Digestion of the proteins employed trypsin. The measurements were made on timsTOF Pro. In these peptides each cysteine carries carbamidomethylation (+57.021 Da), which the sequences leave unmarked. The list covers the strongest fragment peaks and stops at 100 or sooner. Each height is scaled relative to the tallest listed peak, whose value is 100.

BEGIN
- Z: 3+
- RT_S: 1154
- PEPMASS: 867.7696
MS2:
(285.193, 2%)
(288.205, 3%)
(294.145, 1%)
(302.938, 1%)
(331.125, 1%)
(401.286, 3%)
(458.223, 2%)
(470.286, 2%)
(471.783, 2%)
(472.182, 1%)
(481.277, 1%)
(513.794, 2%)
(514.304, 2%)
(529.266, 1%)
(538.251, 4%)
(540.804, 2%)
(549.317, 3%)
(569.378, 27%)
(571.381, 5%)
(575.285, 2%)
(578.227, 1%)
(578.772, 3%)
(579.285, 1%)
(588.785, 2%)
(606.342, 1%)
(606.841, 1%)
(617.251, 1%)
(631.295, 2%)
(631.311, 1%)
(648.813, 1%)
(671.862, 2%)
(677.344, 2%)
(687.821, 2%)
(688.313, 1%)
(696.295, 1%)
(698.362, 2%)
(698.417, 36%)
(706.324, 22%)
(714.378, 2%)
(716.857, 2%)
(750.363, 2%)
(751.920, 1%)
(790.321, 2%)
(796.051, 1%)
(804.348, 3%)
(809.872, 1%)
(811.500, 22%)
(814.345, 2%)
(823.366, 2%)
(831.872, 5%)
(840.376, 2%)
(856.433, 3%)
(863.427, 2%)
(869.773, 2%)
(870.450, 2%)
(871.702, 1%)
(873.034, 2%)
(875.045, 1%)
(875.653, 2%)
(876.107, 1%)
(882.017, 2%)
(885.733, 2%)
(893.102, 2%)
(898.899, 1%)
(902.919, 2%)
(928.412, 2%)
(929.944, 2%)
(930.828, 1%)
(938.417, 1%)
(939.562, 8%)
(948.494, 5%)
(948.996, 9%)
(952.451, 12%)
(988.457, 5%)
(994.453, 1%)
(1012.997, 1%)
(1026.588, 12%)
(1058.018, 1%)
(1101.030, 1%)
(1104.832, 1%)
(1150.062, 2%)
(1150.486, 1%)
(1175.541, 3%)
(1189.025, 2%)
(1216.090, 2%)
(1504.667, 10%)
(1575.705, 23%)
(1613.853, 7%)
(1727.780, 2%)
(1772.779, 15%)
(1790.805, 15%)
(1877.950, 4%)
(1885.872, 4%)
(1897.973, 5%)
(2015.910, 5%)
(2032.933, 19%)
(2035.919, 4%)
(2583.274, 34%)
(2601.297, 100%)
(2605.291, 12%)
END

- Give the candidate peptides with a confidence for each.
  KLDMSMPGQSVSENASQIEPALIR
Confidence: very high

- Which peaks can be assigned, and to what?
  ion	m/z
y2	288.205
y3	401.286
y5	569.378
y5++	285.193
y6	698.417
y7	811.500
y8	939.562
y8++	470.286
y9	1026.588
y9++	513.794
y10++	549.317
y11++	606.342
y13++	714.378
y15	1613.853
y18++	948.494
b5	575.285
b6	706.324
b9	988.457
b10++	538.251
b12++	631.295
b14	1504.667
b15	1575.705
b16++	831.872
b17	1790.805
b18++	952.451
b19	2032.933
b21++	1101.030
y10-NH3++	540.804
y18-H2O	1877.950
b6-H2O	688.313
b11-H2O++	578.772
b16-NH3++	823.366
b17-H2O	1772.779
b18-H2O	1885.872
b19-NH3	2015.910
p	2601.297
SEN internal	331.125
SQIE internal	458.223
y11++ isotope	606.841
y18++ isotope	948.996

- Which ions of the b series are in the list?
  b5, b6, b9, b10, b12, b14, b15, b16, b17, b18, b19 and b21.

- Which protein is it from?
  Biopolymer transport protein ExbD/TolR (Amuc_0546, B2UP14), residues 44 to 67.

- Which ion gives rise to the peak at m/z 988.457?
  The peak at m/z 988.457 is b9: the first 9 residues (KLDMSMPGQ), charge 1+.